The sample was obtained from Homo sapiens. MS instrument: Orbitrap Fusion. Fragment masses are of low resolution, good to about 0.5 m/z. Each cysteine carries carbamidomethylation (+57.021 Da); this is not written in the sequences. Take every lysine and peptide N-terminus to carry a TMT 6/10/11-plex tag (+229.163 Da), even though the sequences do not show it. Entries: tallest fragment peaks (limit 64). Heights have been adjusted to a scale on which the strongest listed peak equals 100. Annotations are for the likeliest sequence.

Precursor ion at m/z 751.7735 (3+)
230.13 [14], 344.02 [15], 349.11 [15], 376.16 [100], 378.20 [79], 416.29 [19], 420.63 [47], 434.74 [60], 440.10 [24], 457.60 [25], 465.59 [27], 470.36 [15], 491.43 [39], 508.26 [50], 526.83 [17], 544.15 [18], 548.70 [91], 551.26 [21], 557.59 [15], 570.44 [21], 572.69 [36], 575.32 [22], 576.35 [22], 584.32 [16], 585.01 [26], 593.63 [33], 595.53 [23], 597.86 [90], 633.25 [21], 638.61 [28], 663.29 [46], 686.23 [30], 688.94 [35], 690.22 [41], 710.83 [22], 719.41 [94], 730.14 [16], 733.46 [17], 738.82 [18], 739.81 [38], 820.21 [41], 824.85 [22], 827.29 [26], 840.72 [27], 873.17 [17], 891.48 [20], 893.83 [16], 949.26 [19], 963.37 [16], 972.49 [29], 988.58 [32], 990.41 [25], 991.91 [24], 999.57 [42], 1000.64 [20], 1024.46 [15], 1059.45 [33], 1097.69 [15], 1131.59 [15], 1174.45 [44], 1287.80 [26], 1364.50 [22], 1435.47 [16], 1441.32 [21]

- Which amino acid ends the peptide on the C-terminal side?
  It is lysine (K).

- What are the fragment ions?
  376.16 → y1
663.29 → y4
891.48 → y6
988.58 → y7
1059.45 → y8
1174.45 → y9
1287.80 → y10
686.23 → b2
597.86 → b6^2
739.81 → b9^2
824.85 → y13-H2O^2
378.20 → b3-H3PO4^2
434.74 → b4-H3PO4^2
491.43 → b5-H3PO4^2
548.70 → b6-H3PO4^2
584.32 → b7-H3PO4^2
690.22 → b9-H3PO4^2
633.25 → b7^2 or b8-H3PO4^2
719.41 → precursor-H3PO4^3

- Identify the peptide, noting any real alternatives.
  KVS(+79.97)IIDAPDISSLK (confidence 99%)

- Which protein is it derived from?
  GTPase IMAP family member 8 (GIMAP8, Q8ND71), residues 297 to 310.

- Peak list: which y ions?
  y1, y4, y6, y7, y8, y9 and y10.